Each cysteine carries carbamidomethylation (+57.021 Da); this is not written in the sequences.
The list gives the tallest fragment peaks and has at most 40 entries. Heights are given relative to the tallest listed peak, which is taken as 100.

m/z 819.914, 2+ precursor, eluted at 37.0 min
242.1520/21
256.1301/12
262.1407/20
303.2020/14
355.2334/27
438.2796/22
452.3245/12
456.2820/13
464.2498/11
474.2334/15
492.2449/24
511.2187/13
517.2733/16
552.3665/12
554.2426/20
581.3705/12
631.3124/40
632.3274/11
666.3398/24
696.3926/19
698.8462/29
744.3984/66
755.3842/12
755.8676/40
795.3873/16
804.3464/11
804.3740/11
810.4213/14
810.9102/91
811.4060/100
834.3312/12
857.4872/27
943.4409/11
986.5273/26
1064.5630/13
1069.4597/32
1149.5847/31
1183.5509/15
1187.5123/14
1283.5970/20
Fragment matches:
ion	m/z
y2 +DK	262.1407
y4 +YE	554.2426
y7 +IEF	943.4409
y9 +ED	1187.5123
y12^2 +PLI	755.8676
b4	452.3245
b5 +E	581.3705
b6 +D	696.3926
precursor-H2O^2	810.9102
precursor-NH3^2	811.4060
Peptide: KPLIEDIEFYEDK, 90%
Calculated monoisotopic mass: 1637.8189 Da
Matched intensity: 36%
Cleavages seen: 6 of 12
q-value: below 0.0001

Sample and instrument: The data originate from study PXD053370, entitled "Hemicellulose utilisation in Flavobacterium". The biological material was derived from Flavobacterium sp. F52. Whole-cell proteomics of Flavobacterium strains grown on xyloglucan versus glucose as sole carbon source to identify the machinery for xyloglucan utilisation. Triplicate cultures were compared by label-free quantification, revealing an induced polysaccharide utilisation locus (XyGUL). Sample conditions: material: whole cells; medium: minimal A medium with glucose. The peptides come from proteins digested with trypsin. Instrument of acquisition: Orbitrap Fusion.